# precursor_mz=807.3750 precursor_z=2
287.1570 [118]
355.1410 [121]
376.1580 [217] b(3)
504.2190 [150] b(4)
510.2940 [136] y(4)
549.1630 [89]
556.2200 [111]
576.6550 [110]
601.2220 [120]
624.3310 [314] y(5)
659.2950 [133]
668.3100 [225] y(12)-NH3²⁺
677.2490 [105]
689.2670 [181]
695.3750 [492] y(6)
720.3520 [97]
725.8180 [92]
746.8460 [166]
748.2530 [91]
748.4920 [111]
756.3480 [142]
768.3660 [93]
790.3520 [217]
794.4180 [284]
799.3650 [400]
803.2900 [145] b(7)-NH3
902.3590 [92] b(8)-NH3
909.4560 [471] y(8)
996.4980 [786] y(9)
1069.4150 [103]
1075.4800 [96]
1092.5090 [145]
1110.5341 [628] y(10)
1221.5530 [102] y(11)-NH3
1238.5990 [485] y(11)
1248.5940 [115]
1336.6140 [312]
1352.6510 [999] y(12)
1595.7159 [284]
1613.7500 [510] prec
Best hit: NFNQNSDVANYTVK [99%]
Formula: C69H104N20O25; Theoretical neutral mass: 1612.7481 Da; Matched intensity: 60%; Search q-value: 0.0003; Observed mass: 1612.735 Da; Order taken from the database: N1-F2, D7-V8, Y11-K14

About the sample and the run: The protein sample was treated with trypsin for digestion. The instrument was timsTOF Pro.